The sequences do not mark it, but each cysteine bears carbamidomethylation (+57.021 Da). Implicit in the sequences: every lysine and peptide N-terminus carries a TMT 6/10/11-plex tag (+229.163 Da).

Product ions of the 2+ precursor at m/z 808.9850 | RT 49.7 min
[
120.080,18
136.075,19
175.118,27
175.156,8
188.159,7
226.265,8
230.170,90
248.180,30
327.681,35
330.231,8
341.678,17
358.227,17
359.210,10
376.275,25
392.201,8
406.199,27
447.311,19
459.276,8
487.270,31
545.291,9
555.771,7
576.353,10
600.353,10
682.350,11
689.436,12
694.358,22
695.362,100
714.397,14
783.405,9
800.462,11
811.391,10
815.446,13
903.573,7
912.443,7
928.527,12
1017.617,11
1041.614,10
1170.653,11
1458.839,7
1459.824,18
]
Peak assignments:
y1+: 376.275
y2+: 447.311
y3+: 576.353
y4+: 689.436
y6+: 903.573
y7+: 1017.617
b1+: 358.227
b2+: 487.270
b3+: 600.353
b4+: 714.397
b5+: 815.446
b6+: 928.527
b7+: 1041.614
b8+: 1170.653
a1+: 330.231
a2+: 459.276
precursor-NH3++: 800.462
whole tag: 230.170
Candidates, best first:
#1 QEINTLLEAK, confident
PTMs: only the fixed ones | Error: +0.2 ppm | Protein match: Rho-associated protein kinase 1 (ROCK1, Q13464) | Protein positions: 809-818 | Taxon: Homo sapiens | Precursor neutral mass: 1615.955 Da

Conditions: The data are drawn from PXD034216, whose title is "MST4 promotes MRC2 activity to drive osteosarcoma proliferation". Sampled organism(s): Homo sapiens. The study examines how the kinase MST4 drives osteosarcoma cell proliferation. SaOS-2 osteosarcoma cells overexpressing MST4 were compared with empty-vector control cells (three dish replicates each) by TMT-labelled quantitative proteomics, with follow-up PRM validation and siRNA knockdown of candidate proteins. Sample details: strain: SaOS-2; material: osteosarcoma cells; tmt mix: MST4 overexpression and empty vector control, three replicates each. Digestion protease: trypsin. Instrument used: Orbitrap Fusion. Fragmentation used: HCD.